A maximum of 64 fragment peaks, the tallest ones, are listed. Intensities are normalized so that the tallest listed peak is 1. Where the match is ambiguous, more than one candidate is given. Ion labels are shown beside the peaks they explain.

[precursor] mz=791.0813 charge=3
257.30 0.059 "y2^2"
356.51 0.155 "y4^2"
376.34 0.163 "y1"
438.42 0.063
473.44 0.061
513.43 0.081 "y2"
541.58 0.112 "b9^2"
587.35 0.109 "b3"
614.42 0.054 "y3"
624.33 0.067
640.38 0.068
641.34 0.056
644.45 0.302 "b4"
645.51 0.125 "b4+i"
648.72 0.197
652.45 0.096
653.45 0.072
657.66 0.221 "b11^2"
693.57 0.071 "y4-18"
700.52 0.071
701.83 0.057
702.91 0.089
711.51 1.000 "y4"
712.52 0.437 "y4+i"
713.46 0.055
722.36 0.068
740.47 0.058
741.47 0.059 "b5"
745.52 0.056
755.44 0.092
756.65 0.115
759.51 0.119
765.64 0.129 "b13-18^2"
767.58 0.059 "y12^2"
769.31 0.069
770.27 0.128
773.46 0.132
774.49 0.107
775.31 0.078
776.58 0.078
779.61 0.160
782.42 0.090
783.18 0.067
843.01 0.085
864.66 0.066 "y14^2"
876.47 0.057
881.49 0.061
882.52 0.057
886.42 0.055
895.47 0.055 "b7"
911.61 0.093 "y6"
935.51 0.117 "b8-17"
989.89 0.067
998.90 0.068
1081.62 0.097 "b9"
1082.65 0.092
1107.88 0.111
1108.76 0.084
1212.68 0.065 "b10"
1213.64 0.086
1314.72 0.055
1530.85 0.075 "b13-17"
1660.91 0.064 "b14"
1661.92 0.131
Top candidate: (tmt)-GNWGPPGGEMTFSIPTHK(tmt)
Est. probability: 0.99
Close rivals: -
Modifications: a TMT 6/10/11-plex tag on the N-terminus and a TMT 6/10/11-plex tag on K18
Molecular formula: C102[13C]8H165N25[15N]2O29S
Theoretical neutral mass: 2370.2196 Da
Mass error: +1.0 ppm
Intensity explained: 53%
Backbone bonds with an ion: 13 of 17
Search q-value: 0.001
Protein match: Far upstream element-binding protein 2 (KHSRP, Q92945)
Location: 418-435
Protein's organism: Homo sapiens
Specificity: one end was not made by the enzyme

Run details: Organism(s): Homo sapiens. Experimental condition: run type: fraction series; strain: Jurkat; material: cells; health: T-cell acute lymphoblastic leukemia cell line; time: 4 hours; tmt channels: vehicle (DMSO) x3, ALV1 1 µM, ALV2 1 µM; fraction: 18. The proteins had been digested by trypsin. Instrument = Orbitrap Fusion Lumos; fragmentation = CID. Expect fragment mass errors of up to 0.5 m/z.